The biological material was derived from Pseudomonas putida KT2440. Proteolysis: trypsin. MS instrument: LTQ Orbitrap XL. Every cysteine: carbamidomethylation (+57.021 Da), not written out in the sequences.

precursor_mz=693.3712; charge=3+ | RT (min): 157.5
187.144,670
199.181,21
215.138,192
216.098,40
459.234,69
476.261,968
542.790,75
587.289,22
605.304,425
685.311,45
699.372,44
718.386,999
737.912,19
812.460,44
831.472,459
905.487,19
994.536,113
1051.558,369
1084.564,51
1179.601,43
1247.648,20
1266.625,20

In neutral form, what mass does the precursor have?
The value is 2077.092 Da, the product of (m/z − 1.00728) and 3.

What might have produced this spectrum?
#1 TINKQNLSQGYILEPFGR (secure, 99%)

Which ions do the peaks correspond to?
y6	718.386
y4	476.261
a2	187.144
y7	831.472
y5	605.304
y9	1051.558
b2	215.138
y8	994.536
b10++	542.790
y4-NH3	459.234
b10	1084.564
b6	699.372
b7	812.460
y10	1179.601
int SQ	216.098
y5-H2O	587.289
b11	1247.648

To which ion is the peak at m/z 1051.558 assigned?
The m/z 1051.558 peak is y9, meaning the last 9 residues (GYILEPFGR), charge 1+.

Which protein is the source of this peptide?
Alginate biosynthesis protein AlgA (PP_1776, Q88M00), residues 72 to 89.

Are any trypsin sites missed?
1, namely after K4.